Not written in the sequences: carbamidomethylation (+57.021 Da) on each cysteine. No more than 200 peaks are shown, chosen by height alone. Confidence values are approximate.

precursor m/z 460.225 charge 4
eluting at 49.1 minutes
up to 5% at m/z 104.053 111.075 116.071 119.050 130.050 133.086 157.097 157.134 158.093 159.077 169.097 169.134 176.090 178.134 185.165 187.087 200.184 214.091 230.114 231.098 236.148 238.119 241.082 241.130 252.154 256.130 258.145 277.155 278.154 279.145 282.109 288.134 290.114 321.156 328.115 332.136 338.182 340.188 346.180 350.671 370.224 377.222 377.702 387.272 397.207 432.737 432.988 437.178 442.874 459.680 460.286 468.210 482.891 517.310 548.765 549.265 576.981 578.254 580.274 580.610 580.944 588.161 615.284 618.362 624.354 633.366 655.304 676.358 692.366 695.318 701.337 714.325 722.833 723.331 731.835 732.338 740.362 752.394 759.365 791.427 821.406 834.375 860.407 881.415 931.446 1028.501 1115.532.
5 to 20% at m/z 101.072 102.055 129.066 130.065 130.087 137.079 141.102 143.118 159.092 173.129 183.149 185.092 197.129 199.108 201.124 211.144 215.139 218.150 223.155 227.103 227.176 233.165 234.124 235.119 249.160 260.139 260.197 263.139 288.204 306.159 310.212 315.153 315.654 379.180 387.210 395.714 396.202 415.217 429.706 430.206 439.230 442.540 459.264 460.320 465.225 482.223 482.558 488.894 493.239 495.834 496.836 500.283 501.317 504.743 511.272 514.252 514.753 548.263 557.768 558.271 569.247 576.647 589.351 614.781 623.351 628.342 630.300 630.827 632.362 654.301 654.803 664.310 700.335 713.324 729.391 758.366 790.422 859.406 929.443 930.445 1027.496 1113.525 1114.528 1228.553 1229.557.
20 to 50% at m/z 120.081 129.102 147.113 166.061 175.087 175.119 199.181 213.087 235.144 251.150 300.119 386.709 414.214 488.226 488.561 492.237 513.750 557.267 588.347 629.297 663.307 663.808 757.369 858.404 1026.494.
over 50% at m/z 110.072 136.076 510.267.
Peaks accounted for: y1 +R 175.119 | y2 +M 306.159 | y3 +W 492.237 | y4 +H 629.297 | y4^2 315.153 | y5 +A 700.335 | y5^2 350.671 | y6^2 +G 379.180 | y7 +T 858.404 | y7^2 429.706 | y8 +A 929.443 | y8^2 465.225 | y9 +P 1026.494 | y9^2 513.750 | y10 +S 1113.525 | y10^2 557.267 | y11 +D 1228.553 | y11^2 614.781 | y12^2 +P 663.307 | y12^3 442.540 | y13^2 +H 731.835 | y13^3 488.226 | y15^3 +YI 580.274 | b2 +VY 263.139 | y1-NH3 158.093 | y9-H2O^2 504.743 | y10-H2O^2 548.263 | y12-H2O^2 654.301 | y13-H2O^2 722.833 | a2 235.144 | GA-CO internal 101.072 | GA internal 129.066 | PA-CO internal 141.102 | SP-CO internal 157.097 | TG internal 159.077 | PA internal 169.097 | SP internal 185.092 | PD internal 213.087 | IH-CO internal 223.155 | ATG internal 230.114 | HP internal 235.119 | SPA-H2O internal 238.119 | YI-CO internal 249.160 | IH internal 251.150 | SPA internal 256.130 | YI internal 277.155 | PDS-H2O internal 282.109 | PDS internal 300.119 | YIH internal 414.214 | HPDS internal 437.178 | PDSPA internal 468.210 | imm. M 104.053 | imm. H 110.072 | imm. Y 136.076 | imm. W 159.092 | imm. H+i 111.075 | imm. Y+i 137.079 | PD internal+i 214.091 | a2+i 236.148 | IH internal+i 252.154 | y4^2+i 315.654 | YIH internal+i 415.217 | y7^2+i 430.206 | y12^3+i 442.874 | y13^3+i 488.561 | y13^3+2i 488.894 | y3+i 493.239 | y9^2+i 514.252 | y9^2+2i 514.753 | y10-H2O^2+i 548.765 | y10-H2O^2+2i 549.265 | y10^2+i 557.768 | y10^2+2i 558.271 | y15^3+i 580.610 | y15^3+2i 580.944 | y11^2+i 615.284 | y4+i 630.300 | y12-H2O^2+i 654.803 | y12-H2O^2+2i 655.304 | y12^2+i 663.808 | y12^2+2i 664.310 | y5+i 701.337 | y13-H2O^2+i 723.331 | y13^2+i 732.338 | y7+i 859.406 | y7+2i 860.407 | y8+i 930.445 | y8+2i 931.446 | y9+i 1027.496 | y9+2i 1028.501 | y10+i 1114.528 | y10+2i 1115.532 | y11+i 1229.557
Assignment: VYIHPDSPATGAHWMR
Confidence in the match: 90%
Close rivals: LYVHPDSPATGAHWMR, 10%
Mods: none | Explained intensity: 55% | Protein's organism: Homo sapiens | Measured neutral mass: 1836.871 Da | Residues whose order the peaks leave open: none

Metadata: organism=Homo sapiens. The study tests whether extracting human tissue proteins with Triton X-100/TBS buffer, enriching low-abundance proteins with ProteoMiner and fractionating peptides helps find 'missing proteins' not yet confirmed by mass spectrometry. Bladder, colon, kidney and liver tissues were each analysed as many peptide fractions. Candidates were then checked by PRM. Conditions of this sample: material: bladder tissue; method: LC-MS/MS, Q Exactive HF. Proteins were cut into peptides with trypsin. The fragments were produced by HCD.